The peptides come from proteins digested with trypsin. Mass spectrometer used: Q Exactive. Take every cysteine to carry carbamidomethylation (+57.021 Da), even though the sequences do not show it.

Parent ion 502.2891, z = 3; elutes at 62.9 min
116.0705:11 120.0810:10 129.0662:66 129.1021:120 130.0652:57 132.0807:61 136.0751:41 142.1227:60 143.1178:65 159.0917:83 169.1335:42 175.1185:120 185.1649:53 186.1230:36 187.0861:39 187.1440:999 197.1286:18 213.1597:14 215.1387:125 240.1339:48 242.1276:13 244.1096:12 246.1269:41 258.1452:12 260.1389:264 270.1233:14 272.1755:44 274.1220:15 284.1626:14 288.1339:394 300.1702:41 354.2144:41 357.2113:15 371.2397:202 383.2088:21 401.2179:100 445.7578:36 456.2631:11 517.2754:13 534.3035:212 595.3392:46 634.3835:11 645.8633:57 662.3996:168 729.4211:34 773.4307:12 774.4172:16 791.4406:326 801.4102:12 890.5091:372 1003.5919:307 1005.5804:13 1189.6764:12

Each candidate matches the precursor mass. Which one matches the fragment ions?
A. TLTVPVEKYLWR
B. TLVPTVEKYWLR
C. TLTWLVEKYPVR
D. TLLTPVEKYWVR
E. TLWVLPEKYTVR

Choice C (TLTWLVEKYPVR). Count the b and y ions that match: 5 for A, 3 for B, 13 for C, 3 for D and 5 for E.

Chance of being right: 0.99
Ion assignments: 136.0751 is imm(Y) | 159.0917 is imm(W) | 175.1185 is y_1 | 185.1649 is internal LV-CO | 186.1230 is y_3²⁺ | 187.1440 is a_2 | 197.1286 is b_2-H2O | 213.1597 is internal LV | 215.1387 is b_2 | 240.1339 is internal EK-H2O | 258.1452 is internal EK | 260.1389 is internal TW-CO | 270.1233 is internal TW-H2O | 272.1755 is internal WL-CO | 288.1339 is internal TW | 300.1702 is internal WL | 354.2144 is y_3-NH3 | 357.2113 is internal VEK | 371.2397 is y_3 | 383.2088 is internal LTW-H2O | 401.2179 is internal LTW | 445.7578 is y_7²⁺ | 517.2754 is y_4-NH3 | 534.3035 is y_4 | 595.3392 is y_9²⁺ | 645.8633 is y_10²⁺ | 662.3996 is y_5 | 773.4307 is y_6-H2O | 774.4172 is y_6-NH3 | 791.4406 is y_6 | 890.5091 is y_7 | 1003.5919 is y_8 | 1189.6764 is y_9